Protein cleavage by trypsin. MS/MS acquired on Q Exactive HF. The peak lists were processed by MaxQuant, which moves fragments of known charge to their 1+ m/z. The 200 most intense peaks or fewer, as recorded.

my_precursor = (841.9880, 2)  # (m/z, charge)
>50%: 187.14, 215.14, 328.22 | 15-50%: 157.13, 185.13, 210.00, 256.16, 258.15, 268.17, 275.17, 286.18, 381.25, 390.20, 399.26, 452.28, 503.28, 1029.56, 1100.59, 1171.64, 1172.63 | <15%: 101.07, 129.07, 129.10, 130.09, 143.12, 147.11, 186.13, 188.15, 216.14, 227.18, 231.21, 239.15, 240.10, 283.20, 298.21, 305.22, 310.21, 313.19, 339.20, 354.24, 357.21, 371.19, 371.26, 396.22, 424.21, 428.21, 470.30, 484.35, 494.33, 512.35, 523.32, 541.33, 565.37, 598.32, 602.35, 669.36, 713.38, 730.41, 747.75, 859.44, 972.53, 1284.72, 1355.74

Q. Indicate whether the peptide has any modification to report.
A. No, nothing to report.

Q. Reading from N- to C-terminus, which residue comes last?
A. Lysine, i.e. K.

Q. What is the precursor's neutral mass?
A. The value is 1681.961 Da, the product of (m/z − 1.00728) and 2.

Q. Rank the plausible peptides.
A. TLLALAAGLEQVLDQK, 0.99

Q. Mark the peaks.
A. {"147.11": "y1", "275.17": "y2", "390.20": "y3", "503.28": "y4", "602.35": "y5", "730.41": "y6", "859.44": "y7", "972.53": "y8", "1029.56": "y9", "1100.59": "y10", "1171.64": "y11", "1284.72": "y12", "1355.74": "y13", "215.14": "b2", "328.22": "b3", "399.26": "b4", "512.35": "b5", "129.10": "y1-H2O", "130.09": "y1-NH3", "258.15": "y2-NH3", "713.38": "y6-NH3", "310.21": "b3-H2O", "381.25": "b4-H2O", "494.33": "b5-H2O", "565.37": "b6-H2O", "187.14": "a2", "371.26": "a4", "484.35": "a5", "129.07": "internal AG", "157.13": "internal LA-CO", "185.13": "internal LA", "227.18": "internal LL", "298.21": "internal LLA", "313.19": "internal LAAG", "371.19": "internal LEQ", "428.21": "internal GLEQ", "101.07": "imm(Q)", "186.13": "internal LA isotope", "188.15": "a2 isotope", "216.14": "b2 isotope"}

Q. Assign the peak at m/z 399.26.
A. m/z 399.26 = b4; the first 4 residues (TLLA), charge 1+.